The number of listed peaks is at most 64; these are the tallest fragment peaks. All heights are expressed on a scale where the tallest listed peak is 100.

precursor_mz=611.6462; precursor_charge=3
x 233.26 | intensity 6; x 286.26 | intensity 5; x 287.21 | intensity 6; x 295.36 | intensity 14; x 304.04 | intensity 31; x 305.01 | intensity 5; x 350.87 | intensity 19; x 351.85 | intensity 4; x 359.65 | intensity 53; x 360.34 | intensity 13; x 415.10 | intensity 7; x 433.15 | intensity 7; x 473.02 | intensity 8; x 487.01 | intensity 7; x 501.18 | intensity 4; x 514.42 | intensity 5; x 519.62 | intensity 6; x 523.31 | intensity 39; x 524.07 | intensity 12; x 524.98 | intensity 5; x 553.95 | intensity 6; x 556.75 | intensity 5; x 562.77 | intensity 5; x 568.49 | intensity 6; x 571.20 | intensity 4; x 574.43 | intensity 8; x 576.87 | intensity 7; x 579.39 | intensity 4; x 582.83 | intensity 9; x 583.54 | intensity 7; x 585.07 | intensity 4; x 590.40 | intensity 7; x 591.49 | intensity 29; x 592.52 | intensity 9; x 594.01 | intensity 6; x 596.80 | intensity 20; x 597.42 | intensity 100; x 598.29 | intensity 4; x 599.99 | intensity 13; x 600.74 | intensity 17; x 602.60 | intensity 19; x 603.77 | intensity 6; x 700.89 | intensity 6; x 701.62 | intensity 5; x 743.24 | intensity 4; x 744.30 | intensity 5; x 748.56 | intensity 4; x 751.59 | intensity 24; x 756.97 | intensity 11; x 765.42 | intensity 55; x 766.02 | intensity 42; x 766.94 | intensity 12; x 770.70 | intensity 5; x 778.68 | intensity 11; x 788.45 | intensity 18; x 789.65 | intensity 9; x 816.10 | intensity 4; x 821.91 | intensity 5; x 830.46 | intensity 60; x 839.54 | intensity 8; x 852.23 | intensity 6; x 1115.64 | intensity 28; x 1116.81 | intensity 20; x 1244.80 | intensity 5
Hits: unassigned
Precursor neutral mass: 1831.917 Da

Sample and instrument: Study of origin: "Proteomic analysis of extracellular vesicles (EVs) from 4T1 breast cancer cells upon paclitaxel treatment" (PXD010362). Sample species: Mus musculus. The sample: strain: 4T1; material: extracellular vesicles; treatment: paclitaxel; time: 72 h; medium: EV-depleted medium with 5% FBS. Analysis was carried out on LTQ Orbitrap Elite. Fragment tolerance: 0.5 m/z.